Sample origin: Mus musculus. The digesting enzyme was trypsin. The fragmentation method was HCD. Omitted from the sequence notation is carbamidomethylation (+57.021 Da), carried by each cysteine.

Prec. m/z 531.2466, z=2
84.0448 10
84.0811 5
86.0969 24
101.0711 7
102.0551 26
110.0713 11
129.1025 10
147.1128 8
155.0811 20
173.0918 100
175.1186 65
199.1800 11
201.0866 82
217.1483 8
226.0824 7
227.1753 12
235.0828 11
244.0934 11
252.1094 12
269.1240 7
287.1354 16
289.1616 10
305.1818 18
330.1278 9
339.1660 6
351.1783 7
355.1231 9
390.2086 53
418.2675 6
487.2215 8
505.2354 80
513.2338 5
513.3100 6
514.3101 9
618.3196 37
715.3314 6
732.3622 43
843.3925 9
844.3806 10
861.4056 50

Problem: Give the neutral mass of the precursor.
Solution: 1060.479 Da, from (m/z − 1.00728) × 2.

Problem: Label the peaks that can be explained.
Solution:
a2	173.0918
b2	201.0866
y4	505.2354
y1	175.1186
y3	390.2086
y7	861.4056
y6	732.3622
y5	618.3196
E immonium	102.0551
L/I immonium	86.0969
internal-EN	244.0934
y7-NH3	844.3806
E-H2O immonium	84.0448
y2	289.1616
y7-H2O	843.3925
b3	330.1278
y4-H2O	487.2215
internal-EN-H2O	226.0824
y6-NH3	715.3314

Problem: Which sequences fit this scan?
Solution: AEENLDTNR
Match confidence: 99%

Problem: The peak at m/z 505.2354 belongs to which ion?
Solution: The ion observed at m/z 505.2354 is y4. It represents the last 4 residues (DTNR), charge 1+.